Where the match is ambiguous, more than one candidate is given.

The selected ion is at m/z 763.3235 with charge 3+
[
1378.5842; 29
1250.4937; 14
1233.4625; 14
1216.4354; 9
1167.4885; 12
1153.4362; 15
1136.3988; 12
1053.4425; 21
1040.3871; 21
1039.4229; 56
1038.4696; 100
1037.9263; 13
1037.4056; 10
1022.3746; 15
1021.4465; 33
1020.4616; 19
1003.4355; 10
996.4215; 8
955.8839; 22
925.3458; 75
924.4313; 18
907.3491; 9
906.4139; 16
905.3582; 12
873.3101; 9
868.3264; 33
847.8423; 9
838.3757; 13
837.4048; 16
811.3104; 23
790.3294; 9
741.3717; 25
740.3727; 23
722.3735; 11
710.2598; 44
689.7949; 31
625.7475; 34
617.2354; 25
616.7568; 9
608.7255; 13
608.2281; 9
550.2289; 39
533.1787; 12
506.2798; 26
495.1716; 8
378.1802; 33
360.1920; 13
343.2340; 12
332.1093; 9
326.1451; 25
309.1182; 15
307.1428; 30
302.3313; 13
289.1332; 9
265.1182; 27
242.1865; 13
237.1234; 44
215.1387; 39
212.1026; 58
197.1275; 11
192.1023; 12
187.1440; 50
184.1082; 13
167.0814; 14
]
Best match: KLTYTDDSNPNNGGTC(cam)GDAC(cam)K
ID confidence: 99%
Modifications: carbamidomethylation on C16 and carbamidomethylation on C20
Chemical formula: C90H142N28O38S2
Theoretical neutral mass: 2286.9481 Da
Error: +0.2 ppm
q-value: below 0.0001
Order not shown by the fragments: K1-L2, Y4-D6, G17-D18, C20-K21
Fragment ions: 184.1082 (int NP-CO), 187.1440 (int LT-CO), 197.1275 (int LT-H2O), 212.1026 (int NP), 215.1387 (int LT), 237.1234 (int TY-CO), 242.1865 (b2), 265.1182 (int TY), 289.1332 (y2-H2O), 307.1428 (y2), 326.1451 (int NPN), 332.1093 (int TDD), 343.2340 (b3), 378.1802 (y3), 495.1716 (int YTDD), 550.2289 (y5), 617.2354 (y12-NH3(2+)), 625.7475 (y12(2+)), 710.2598 (y6), 722.3735 (b6), 811.3104 (y7), 837.4048 (b7), 868.3264 (y8), 906.4139 (b8-H2O), 907.3491 (y9-H2O), 924.4313 (b8), 925.3458 (y9), 955.8839 (b18(2+)), 1020.4616 (b9-H2O), 1021.4465 (b9-NH3), 1022.3746 (y10-NH3), 1038.4696 (b9), 1136.3988 (y11-NH3), 1153.4362 (y11), 1233.4625 (y12-NH3), 1250.4937 (y12)

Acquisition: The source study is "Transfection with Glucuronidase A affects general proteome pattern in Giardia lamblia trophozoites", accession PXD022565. The sample is from Giardia duodenalis assemblage B. Sample conditions: strain: WBC6; material: trophozoites; genotype: wild type (untransfected); medium: modified TYI-S-33. Proteolysis was carried out with trypsin. Run on Q Exactive HF, fragmented with HCD.